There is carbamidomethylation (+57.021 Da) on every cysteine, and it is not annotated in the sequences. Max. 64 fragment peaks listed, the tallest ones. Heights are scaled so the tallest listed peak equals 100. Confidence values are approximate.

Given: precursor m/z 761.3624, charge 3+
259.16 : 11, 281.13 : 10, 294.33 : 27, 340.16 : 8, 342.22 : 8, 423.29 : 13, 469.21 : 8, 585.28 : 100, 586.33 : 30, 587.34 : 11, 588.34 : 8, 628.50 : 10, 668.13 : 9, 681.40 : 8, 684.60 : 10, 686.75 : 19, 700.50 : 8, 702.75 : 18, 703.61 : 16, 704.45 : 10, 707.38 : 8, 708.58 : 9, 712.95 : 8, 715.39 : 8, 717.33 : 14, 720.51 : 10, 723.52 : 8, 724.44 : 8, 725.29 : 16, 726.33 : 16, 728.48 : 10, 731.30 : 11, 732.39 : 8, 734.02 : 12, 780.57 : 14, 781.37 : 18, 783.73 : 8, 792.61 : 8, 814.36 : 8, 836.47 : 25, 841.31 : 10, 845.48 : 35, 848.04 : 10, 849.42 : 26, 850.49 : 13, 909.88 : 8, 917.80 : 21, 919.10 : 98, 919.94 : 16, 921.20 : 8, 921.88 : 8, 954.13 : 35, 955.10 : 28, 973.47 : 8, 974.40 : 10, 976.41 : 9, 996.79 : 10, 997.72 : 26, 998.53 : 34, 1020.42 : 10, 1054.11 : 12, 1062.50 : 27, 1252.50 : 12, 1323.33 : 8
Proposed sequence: GTESAFEGEYTHHK(+8.01)DPGIYK(+8.01) - confident, 99%
Modified residues: a heavy SILAC label on K14 and a heavy SILAC label on K20; Formula: C89[13C]12H144N22[15N]4O34; Theoretical neutral mass: 2281.0622 Da; Precursor mass error: +1.4 ppm; Bonds covered: 9 of 19; Protein: Methionine-R-sulfoxide reductase B3 (MSRB3, Q8IXL7); Taxon: Homo sapiens; Precursor neutral mass: 2281.065 Da; Order taken from the database: G1-T2, E3-S4, G8-H12, P16-K20
Interpreted peaks:
m/z 585.28: y5
m/z 586.33: y5 13C
m/z 700.50: y6
m/z 781.37: y13^2+
m/z 836.47: y7
m/z 845.48: y14^2+
m/z 849.42: b15^2+
m/z 909.88: y15-18^2+
m/z 919.10: y15^2+
m/z 954.13: y16^2+
m/z 973.47: y8
m/z 1062.50: y18^2+

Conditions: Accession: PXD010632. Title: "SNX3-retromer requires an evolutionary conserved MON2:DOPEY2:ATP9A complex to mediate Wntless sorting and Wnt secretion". The sample material stems from Homo sapiens. The sample: strain: RPE-1; material: cell lysate; extract: GFP nanotrap immunoprecipitation; silac channels: GFP (light), GFP-SNX3 (medium), GFP-SNX12 (heavy). Proteins were digested with trypsin. Acquisition: CID on LTQ Orbitrap Velos. Low-resolution MS/MS; allow 0.5 m/z on fragment masses.